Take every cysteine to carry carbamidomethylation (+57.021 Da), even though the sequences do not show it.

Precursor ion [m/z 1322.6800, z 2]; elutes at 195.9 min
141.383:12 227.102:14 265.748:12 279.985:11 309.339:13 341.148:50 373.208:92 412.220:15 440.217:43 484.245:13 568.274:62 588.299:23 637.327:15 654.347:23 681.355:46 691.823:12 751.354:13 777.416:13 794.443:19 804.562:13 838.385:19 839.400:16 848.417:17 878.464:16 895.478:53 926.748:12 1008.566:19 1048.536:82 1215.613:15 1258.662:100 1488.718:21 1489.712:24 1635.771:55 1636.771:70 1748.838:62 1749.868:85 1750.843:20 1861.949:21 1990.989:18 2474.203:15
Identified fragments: y3 373.208, y5 588.299, y6 751.354, y7 838.385, y9 1048.536, y11 1258.662, y13 1488.718, y14 1635.771, y16 1861.949, b6 654.347, b8 895.478, b9 1008.566, y4-NH3 484.245, b6-NH3 637.327, b8-NH3 878.464, int. PE 227.102, int. PENVQI 681.355, y13 M+1 1489.712, y14 M+1 1636.771
Candidate sequences: {"ITPENVQIIFDDPLPISYSQPEK via the M+1 peak": 0.85, "ITPENVQ[Deamidated]IIFDDPLPISYSQPEK": 0.05}
The 1 Da shift has two readings: isotope or deamidation.
Chemical formula: C121H187N27O39
Source protein: Ankyrin repeat domain-containing protein 17 (ANKRD17, O75179)
Taxon: Homo sapiens

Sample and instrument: Sample: Homo sapiens. Experimental condition: material: cell line. The proteins underwent trypsin digestion. Peptides were fragmented with HCD.